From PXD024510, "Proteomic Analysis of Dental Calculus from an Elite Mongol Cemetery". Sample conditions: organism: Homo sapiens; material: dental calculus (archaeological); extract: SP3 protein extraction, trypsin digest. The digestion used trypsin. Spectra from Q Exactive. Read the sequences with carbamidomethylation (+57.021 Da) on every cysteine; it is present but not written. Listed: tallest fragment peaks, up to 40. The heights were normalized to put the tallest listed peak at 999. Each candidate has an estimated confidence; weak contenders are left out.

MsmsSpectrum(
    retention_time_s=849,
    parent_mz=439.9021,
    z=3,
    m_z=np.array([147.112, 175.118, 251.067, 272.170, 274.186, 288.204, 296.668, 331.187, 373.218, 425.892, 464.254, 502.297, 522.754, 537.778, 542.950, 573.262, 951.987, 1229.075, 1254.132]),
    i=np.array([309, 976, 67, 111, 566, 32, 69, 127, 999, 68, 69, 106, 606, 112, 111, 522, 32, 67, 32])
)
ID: SRAEESRVQ(+0.98)VR
Estimated confidence: good
Lower-ranked matches: GTREENPLFVR (speculative)
Another sequence also explains some of the peaks.
Modifications: deamidation on Q9
Molecular formula: C52H92N20O20
Precursor error: +3.6 ppm
Backbone bonds with an ion: 5 of 10
Order taken from the database: S1-R2, A3-E5, S6-R7, V8-Q9
Assigned peaks, taking the likeliest candidate:
y1: 175.118
y2: 274.186
y4: 502.297
y6++: 373.218
y9++: 537.778
b5: 573.262
b9++: 522.754